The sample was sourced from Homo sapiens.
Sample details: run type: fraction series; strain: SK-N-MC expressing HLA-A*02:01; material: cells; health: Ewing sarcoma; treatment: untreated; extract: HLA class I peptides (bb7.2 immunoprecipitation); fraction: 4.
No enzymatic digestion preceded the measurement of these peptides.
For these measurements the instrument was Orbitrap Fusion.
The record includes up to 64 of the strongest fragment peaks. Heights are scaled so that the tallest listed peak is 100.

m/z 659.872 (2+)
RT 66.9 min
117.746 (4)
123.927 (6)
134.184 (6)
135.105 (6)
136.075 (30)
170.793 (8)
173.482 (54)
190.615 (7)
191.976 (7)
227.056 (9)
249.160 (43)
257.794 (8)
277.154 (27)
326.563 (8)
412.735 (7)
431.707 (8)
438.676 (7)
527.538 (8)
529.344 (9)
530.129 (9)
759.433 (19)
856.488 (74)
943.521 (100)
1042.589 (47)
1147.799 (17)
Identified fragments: 529.344 -> y4, 759.433 -> y6, 856.488 -> y7, 943.521 -> y8, 1042.589 -> y9, 277.154 -> b2, 249.160 -> a2, 136.075 -> immonium Y
Hits:
  YLVSPTEIQRL, 0.99
Mods: none
Elemental formula: C60H99N15O18
Intensity explained: 66%
Cleavages seen: 5 of 10
Precursor neutral mass: 1317.729 Da